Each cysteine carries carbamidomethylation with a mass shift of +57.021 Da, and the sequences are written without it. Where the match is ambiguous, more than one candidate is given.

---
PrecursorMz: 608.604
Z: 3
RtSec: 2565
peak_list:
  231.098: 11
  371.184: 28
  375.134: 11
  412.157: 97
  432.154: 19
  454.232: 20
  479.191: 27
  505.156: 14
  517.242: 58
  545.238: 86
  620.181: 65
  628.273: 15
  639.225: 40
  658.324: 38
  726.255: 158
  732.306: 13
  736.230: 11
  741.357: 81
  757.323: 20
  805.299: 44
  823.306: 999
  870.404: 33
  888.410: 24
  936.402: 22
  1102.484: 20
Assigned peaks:
- y4+, 479.191
- y5+, 639.225
- y6+, 726.255
- y7+, 823.306
- y7++, 412.157
- b3+, 375.134
- b4+, 432.154
- b5+, 545.238
- b6+, 658.324
- b8+, 888.410
- y7-H2O+, 805.299
- b7-H2O+, 741.357
- b8-H2O+, 870.404
- a5+, 517.242
- internal TE, 231.098
- internal PSCC, 505.156
- internal PSCCD, 620.181
Suggested sequence: CVDGIITEIPSCCDGK 99%
Modified residues: only the fixed ones; Molecular formula: C73H122N20O28S3; Share of listed intensity explained: 92%; Cleavages seen: 9 of 15; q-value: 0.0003; Neutral mass: 1822.790 Da; Residues whose order the peaks leave open: C1-D3, T7-E8, C13-K16

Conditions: Peptides were generated by digestion with trypsin. The mass spectrometer used for acquisition was Q Exactive.